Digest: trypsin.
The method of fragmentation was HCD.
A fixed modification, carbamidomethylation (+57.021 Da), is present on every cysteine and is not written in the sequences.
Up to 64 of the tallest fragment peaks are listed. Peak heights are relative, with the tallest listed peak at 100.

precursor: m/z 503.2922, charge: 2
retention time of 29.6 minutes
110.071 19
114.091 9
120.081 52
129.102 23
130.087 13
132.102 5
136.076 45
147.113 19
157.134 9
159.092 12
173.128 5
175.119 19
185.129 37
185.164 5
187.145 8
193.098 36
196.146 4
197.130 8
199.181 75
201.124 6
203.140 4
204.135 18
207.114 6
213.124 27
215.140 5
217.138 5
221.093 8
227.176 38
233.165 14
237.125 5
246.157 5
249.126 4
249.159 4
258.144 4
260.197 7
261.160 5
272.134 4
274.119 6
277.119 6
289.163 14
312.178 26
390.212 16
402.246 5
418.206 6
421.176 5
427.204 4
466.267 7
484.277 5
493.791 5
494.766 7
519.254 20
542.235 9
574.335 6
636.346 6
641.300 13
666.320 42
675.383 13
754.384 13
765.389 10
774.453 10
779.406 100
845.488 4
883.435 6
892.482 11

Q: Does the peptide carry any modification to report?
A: No.

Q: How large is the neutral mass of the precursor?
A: 1004.570 Da, i.e. (m/z − 1.00728) × 2.

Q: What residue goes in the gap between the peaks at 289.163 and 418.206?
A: Difference 129.043, in line with glutamate (E) (residue mass 129.043).

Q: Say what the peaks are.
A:
ion	m/z
y(1)	175.119
y(2)	289.163
y(3)	418.206
y(4)	519.254
y(5)	666.320
y(6)	779.406
y(7)	892.482
b(2)	227.176
y(2)-NH3	272.134
a(2)	199.181
int(LF-CO)	233.165
int(FT)	249.126
int(LF)	261.160
imm. F	120.081

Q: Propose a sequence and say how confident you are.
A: IILFTENR (prob. 0.99)

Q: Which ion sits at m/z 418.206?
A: At m/z 418.206: y(3), corresponding to the last 3 residues (ENR), charge 1+.

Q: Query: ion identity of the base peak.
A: The ion at m/z 779.406 is y(6), corresponding to the last 6 residues (LFTENR), charge 1+.

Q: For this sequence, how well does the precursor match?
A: The mass error is +4.3 ppm, as the calculated m/z is 503.2900.